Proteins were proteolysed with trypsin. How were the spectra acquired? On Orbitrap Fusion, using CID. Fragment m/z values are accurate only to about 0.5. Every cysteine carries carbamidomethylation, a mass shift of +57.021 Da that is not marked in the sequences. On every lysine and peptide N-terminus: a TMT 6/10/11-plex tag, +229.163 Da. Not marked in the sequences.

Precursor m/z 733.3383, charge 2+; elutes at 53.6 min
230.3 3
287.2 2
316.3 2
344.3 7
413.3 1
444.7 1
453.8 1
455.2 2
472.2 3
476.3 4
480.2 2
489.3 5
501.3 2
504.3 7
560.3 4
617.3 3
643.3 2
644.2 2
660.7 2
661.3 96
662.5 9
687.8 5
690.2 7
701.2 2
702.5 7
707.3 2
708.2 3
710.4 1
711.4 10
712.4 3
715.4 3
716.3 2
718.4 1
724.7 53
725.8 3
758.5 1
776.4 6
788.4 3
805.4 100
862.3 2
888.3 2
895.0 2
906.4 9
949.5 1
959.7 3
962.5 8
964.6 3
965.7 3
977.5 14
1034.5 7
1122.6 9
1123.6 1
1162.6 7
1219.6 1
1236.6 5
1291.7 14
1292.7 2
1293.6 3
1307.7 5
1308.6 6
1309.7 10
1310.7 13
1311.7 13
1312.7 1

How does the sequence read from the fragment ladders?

The precursor, m/z 733.3383 with charge state 2+, has neutral mass 1464.662 Da.

In the y series, reading runs from the C-terminus and begins at water plus a proton (19.018):
y? 489.3: +470.3 = possibly K(+229.16) + L/I
y? 560.3: +71.0 = A
y? 661.3: +101.0 = T
y? 776.4: +115.1 = D
y? 962.5: +186.1 = W
y? 1122.6: +160.1 = C(+57.02)
Last y ion to whole peptide (MH+): 343.1 = N with the terminal +229.16

b fragments, read from the N-terminus, starting with one proton (1.007):
b1 344.3: +343.3 = N with the terminal +229.16
b2 504.3: +160.0 = C(+57.02)
b4 805.4: +301.1 = possibly D + W
b5 906.4: +101.0 = T
b6 977.5: +71.1 = A
b7 1034.5: +57.0 = G
b8 1162.6: +128.1 = Q
b9 1291.7: +129.1 = E
From the last b ion to the whole peptide (MH+, less water): 156.0 = R

Assigned peptide NCWDTAGQER, theoretical mass 1464.662 Da.

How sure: 0.99
Ions assigned: [(489.3, "y4"), (560.3, "y5"), (661.3, "y6"), (776.4, "y7"), (962.5, "y8"), (1122.6, "y9"), (344.3, "b1"), (504.3, "b2"), (805.4, "b4"), (906.4, "b5"), (977.5, "b6"), (1034.5, "b7"), (1162.6, "b8"), (1291.7, "b9"), (472.2, "y4-NH3"), (643.3, "y6-H2O"), (788.4, "b4-NH3"), (316.3, "a1"), (476.3, "a2"), (724.7, "parent-H2O++"), (1123.6, "y9 M+1"), (1292.7, "b9 M+1")]